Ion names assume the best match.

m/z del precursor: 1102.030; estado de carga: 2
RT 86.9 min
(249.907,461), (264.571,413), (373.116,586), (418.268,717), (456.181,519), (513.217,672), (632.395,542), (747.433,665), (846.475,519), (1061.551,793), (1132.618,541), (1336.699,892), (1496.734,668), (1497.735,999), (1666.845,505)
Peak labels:
- 418.268: y4
- 632.395: y6
- 747.433: y7
- 1132.618: y11
- 1336.699: y13
- 1496.734: y14
- 1666.845: y16
- 373.116: b4-NH3
- 1497.735: y14 isotope
First choice: ANM[Oxidation]GFGIC[Carbamidomethyl]GFANTVDTLSAIK, probability 0.90
Chemical formula: C95H151N25O31S2 | Calculated mass: 2202.0449 Da | Intensity explained: 64% | Bond coverage: 7 of 20 | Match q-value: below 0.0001 | From protein: Formate acetyltransferase (pflB, A0A0H2ZQE4) | Protein positions: 522-542 | Protein's organism: Streptococcus pneumoniae | Neutral mass: 2202.045 Da | Stretches of unproven order: A1-F5, G6-I7, G9-F10, A11-V14, T16-L17, S18-K21

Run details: Species in the dataset: Streptococcus pneumoniae TIGR4 and Streptococcus pneumoniae D39. The sample: strain: TIGR4; genotype: wild type; material: cell lysate; extract: size-exclusion fractions 4-5, >10 kDa, SDS-PAGE band. Proteins were cut into peptides with trypsin. Acquisition instrument: Q Exactive HF.